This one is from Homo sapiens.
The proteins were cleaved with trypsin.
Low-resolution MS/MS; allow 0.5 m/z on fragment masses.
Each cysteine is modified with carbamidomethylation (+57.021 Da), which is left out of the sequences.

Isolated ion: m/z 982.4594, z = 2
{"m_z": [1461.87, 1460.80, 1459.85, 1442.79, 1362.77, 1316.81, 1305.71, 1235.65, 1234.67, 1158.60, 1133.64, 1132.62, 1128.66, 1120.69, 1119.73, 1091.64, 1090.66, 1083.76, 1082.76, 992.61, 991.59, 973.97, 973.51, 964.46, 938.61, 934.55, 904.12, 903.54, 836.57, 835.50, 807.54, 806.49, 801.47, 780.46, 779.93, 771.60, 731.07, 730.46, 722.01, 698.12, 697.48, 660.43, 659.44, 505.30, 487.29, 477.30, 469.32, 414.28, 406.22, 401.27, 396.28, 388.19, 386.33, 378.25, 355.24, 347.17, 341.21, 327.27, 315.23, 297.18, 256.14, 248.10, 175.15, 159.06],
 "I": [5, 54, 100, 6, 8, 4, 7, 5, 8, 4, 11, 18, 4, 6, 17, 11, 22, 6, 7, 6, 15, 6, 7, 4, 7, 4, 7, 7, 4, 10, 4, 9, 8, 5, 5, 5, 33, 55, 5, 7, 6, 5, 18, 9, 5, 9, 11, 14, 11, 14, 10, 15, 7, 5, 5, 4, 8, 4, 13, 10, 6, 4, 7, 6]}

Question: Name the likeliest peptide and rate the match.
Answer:
  SASCVPGADKGQFPNLCR, probability 99%

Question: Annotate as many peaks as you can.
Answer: b2 at 159.06, y1 at 175.15, a4 at 378.25, b4-H2O at 388.19, b4 at 406.22, a5 at 477.30, b5-H2O at 487.29, b5 at 505.30, y5 or b7 at 659.44, b8 at 730.46, y14++ at 779.93, y6 at 806.49, y6 isotope at 807.54, y16++ at 903.54, y7 at 934.55, y8 at 991.59, y8 isotope at 992.61, y9 at 1119.73, y9 isotope at 1120.69, b12 at 1158.60, y10 at 1234.67, y10 isotope at 1235.65, y12 at 1362.77, y13-NH3 at 1442.79, y13 at 1459.85, y13 isotope at 1460.80